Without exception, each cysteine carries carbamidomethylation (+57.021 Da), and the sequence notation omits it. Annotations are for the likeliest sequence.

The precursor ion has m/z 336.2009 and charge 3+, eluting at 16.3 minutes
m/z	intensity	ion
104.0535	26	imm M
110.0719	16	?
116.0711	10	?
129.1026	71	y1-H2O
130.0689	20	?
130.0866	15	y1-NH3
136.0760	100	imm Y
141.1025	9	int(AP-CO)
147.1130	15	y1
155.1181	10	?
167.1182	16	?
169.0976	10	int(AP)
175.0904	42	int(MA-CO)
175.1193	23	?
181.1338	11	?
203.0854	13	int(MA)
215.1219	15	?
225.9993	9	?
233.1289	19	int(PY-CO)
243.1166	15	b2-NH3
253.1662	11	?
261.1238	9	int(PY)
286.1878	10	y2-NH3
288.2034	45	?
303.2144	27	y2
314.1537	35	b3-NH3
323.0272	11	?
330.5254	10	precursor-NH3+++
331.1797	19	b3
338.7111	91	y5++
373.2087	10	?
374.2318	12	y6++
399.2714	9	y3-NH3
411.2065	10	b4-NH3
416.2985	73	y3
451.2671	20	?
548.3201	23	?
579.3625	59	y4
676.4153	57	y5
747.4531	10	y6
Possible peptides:
- KMAPYIRK (firm)
Calculated mass: 1005.5794 Da; Mass error: +1.5 ppm; Share of listed intensity explained: 75%; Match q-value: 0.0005; Order not fixed by the main ion series: K1-M2

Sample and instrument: Origin (species): Macrostomum lignano. Conditions of this sample: strain: DV1; material: tail tissue; extract: deglycosylated. Digestion protease: Lys-N. Mass spectrometer Q Exactive, fragmentation HCD.